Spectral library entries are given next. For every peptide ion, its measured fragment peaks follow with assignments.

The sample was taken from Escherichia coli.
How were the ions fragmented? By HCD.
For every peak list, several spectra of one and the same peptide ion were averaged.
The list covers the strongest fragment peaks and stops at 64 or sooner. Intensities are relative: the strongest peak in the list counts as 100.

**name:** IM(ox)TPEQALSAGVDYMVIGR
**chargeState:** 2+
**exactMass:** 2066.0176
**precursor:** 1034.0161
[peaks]
101.071: 21 "immonium Q"
110.071: 43
120.081: 43
129.102: 35
136.076: 27 "immonium Y"
147.113: 30
157.097: 18
169.133: 39
171.113: 22
175.119: 68 "y1"
180.102: 54
185.092: 40
185.128: 18
197.128: 40 "b2-CH4SO"
199.107: 19
200.140: 20
201.123: 23
213.087: 53
216.098: 34 "internal SAG"
217.135: 17
227.102: 17
228.134: 28 "internal AGV"
231.113: 21
232.140: 17 "y2"
251.150: 25
261.126: 29 "b2"
297.155: 18
299.137: 20
300.119: 37
312.155: 24
317.146: 20
355.162: 37 "internal PEQ"
362.173: 20 "b3"
399.192: 18
400.184: 17
410.167: 40
416.215: 24
426.198: 23 "internal PEQA"
428.176: 82
499.253: 33
509.237: 28
527.245: 81
598.321: 23
606.301: 22
626.315: 23 "internal PEQALS"
677.335: 46
738.401: 58 "y6"
776.409: 21
913.464: 100
1009.512: 37 "y9"
1028.485: 32
1029.504: 19
1080.552: 23 "y10"
1141.578: 49
1167.584: 63 "y11"
1256.593: 40
1280.665: 45 "y12"
1327.634: 65
1351.705: 40 "y13"
1440.724: 66
1479.768: 21 "y14"
1539.804: 18
1540.806: 20
1705.869: 36 "y16"
//
Confidence: firm

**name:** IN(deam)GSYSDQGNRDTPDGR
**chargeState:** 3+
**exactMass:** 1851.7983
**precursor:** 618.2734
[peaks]
110.072: 6
120.081: 66
129.102: 13
136.076: 19 "immonium Y"
147.113: 7
175.119: 10 "y1"
178.053: 14
185.092: 7
207.113: 35
210.025: 12
217.098: 18
229.118: 11 "b2"
232.141: 63 "y2"
235.108: 28
303.448: 17
304.130: 21
483.207: 13
520.248: 54
545.267: 18 "y5"
558.263: 29 "y10^2"
600.261: 8
609.279: 15
615.777: 7 "y11^2"
659.292: 27 "y12^2"
683.308: 23
740.331: 51
740.824: 27 "y13^2"
784.340: 16 "y14^2"
812.851: 52 "y15^2"
827.362: 46
861.358: 18 "y16-H2O^2"
870.365: 100 "y16^2"
914.399: 34
1001.429: 46
1088.459: 20
//
Confidence: firm

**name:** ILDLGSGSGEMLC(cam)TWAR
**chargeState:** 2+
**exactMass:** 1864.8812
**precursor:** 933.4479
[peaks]
197.129: 13
199.108: 10
199.181: 46 "a2"
201.124: 31
210.026: 9
215.139: 10
226.119: 8
227.176: 39 "b2"
228.135: 18
230.130: 9 "internal WA-CO"
240.135: 8
246.157: 14 "y2"
258.126: 13 "internal WA"
269.125: 10
286.142: 15 "internal DLG"
300.157: 18
326.172: 11
342.204: 96 "b3"
359.205: 29
399.229: 11 "internal LDLG"
417.248: 13
432.237: 15 "y3"
468.246: 9
498.235: 13
533.284: 20 "y4"
546.290: 14
668.339: 16
684.317: 9
693.315: 40 "y5"
695.362: 12
706.393: 21
781.422: 38
806.401: 31 "y6"
821.422: 14
831.394: 13
892.487: 20
893.429: 23
894.429: 28
912.489: 13
927.493: 42
937.440: 39 "y7"
1007.518: 10
1062.559: 21
1066.486: 16 "y8"
1077.491: 14
1090.562: 14
1123.505: 49 "y9"
1158.472: 13
1161.635: 13
1190.579: 8
1205.620: 14
1210.544: 34 "y10"
1226.636: 9
1267.559: 57 "y11"
1315.762: 13
1317.655: 26
1319.691: 21
1354.594: 51 "y12"
1393.605: 12 "y13-H2O"
1411.616: 100 "y13"
1479.734: 18
1480.733: 20
1524.701: 20 "y14"
1639.729: 28 "y15"
//
Confidence: firm